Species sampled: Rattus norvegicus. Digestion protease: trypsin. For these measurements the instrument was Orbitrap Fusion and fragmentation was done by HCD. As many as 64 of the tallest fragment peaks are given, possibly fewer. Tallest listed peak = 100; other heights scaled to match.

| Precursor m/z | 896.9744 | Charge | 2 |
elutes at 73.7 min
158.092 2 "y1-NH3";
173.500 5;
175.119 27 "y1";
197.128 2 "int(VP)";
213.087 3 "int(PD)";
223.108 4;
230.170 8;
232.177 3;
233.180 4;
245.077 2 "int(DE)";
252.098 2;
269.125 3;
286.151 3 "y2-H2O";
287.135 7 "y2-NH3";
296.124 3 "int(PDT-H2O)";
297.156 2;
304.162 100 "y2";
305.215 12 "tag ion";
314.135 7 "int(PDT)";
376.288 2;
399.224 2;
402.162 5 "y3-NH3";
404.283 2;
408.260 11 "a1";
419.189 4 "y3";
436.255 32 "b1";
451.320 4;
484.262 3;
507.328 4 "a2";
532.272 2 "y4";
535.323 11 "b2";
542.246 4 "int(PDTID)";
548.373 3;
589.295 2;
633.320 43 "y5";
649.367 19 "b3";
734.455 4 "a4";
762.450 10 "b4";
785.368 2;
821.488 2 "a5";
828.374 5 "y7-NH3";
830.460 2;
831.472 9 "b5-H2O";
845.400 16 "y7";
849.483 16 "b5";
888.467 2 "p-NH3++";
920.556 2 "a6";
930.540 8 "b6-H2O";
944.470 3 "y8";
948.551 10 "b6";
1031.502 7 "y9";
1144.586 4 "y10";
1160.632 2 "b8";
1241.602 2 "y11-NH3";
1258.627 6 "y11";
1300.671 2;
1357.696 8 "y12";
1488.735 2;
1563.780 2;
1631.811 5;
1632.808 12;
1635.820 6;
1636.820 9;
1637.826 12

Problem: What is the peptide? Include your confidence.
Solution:
#1 [+304.2071]-MVNLSVPDTIDER	confident